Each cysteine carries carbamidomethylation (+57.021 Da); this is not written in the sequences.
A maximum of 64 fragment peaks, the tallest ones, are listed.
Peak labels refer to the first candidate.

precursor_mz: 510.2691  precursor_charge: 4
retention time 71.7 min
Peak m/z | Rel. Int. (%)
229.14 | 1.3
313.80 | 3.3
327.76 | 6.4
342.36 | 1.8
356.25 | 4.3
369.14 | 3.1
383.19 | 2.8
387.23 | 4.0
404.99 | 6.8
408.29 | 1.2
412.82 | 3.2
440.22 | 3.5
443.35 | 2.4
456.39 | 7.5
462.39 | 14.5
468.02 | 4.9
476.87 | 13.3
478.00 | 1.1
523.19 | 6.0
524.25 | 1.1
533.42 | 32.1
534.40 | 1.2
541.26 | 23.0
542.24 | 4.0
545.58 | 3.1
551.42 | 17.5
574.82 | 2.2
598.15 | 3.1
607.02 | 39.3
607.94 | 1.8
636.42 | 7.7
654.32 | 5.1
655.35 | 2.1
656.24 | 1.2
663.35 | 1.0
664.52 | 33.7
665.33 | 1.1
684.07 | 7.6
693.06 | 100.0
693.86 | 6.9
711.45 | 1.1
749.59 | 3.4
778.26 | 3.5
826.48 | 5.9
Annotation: 693.06 = y12++, 607.02 = y10++, 664.52 = y11++ or b13++, 533.42 = y9++, 541.26 = b6, 551.42 = y15+++, 462.39 = y12+++, 476.87 = y8++, 523.19 = b6-H2O, 654.32 = b7, 387.23 = b4, 542.24 = b6 isotope, 749.59 = y13++, 412.82 = y7++, 369.14 = b4-H2O, 655.35 = b7 isotope, 524.25 = b6-H2O isotope
Suggested sequence: IDSAPGLGDFLQLHIEQGK
Est. probability: 0.99
Modified residues: none
Formula: C91H144N24O29
Precursor error: -2.8 ppm
Explained intensity: 76%
Bond coverage: 7 of 18
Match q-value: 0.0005
Measured neutral mass: 2037.047 Da
Order not fixed by the main ion series: I1-A4, P5-G6, G8-D9, L13-K19

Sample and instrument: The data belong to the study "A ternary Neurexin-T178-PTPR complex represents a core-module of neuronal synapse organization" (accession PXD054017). Species listed for the study: Mus musculus and Rattus norvegicus. Brain or neuron membrane fractions solubilized in CL-91, affinity-purified, run briefly on SDS-PAGE, lanes cut in two sections, in-gel trypsin digest; nanoLC C18, acetic acid/acetonitrile gradient, Orbitrap Elite (CID top10) or Q Exactive HF-X (HCD top25), positive mode. For digestion, trypsin was used. Fragmentation | CID. Expect fragment mass errors of up to 0.5 m/z.